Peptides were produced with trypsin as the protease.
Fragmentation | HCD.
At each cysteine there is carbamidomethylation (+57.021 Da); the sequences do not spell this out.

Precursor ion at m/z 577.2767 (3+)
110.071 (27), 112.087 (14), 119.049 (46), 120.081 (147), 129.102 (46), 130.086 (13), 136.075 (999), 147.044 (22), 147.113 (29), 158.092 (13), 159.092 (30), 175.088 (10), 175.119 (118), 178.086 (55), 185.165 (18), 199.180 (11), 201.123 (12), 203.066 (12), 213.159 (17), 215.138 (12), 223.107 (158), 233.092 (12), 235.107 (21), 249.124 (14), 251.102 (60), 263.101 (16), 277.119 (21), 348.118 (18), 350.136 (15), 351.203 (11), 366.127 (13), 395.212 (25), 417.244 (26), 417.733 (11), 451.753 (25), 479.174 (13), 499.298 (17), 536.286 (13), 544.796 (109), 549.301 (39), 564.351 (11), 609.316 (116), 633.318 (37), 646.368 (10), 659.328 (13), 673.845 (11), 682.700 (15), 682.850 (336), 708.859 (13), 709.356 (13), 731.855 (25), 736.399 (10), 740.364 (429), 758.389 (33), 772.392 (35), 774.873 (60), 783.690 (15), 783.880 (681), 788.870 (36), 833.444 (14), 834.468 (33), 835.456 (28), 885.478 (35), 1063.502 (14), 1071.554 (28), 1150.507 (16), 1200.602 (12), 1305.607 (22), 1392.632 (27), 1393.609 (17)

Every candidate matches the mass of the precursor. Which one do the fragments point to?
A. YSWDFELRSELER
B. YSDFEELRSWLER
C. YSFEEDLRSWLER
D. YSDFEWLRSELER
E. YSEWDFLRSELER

D, peptide YSDFEWLRSELER. Looking at matched b and y ions, we get 8 for A, 9 for B, 5 for C, 12 for D and 8 for E.

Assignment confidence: confident
Fragment ions:
112.087,R-NH3 immonium
120.081,F immonium
136.075,Y immonium
158.092,y1-NH3
159.092,W immonium
175.119,y1
203.066,SD internal
223.107,a2
233.092,b2-H2O
235.107,DF-CO internal
249.124,FE-CO internal
251.102,b2
263.101,DF internal
277.119,FE internal
348.118,b3-H2O
350.136,SDF internal
366.127,b3
395.212,y6++
417.244,y3
451.753,y7++
479.174,SDFE internal
536.286,y8-NH3++
544.796,y8++
609.316,y9++
633.318,y5
673.845,y10-H2O++
682.850,y10++
731.855,y11-NH3++
740.364,y11++
772.392,y6-NH3
774.873,y12-H2O++
783.880,y12++
885.478,y7-NH3
1071.554,y8-NH3
1200.602,y9-NH3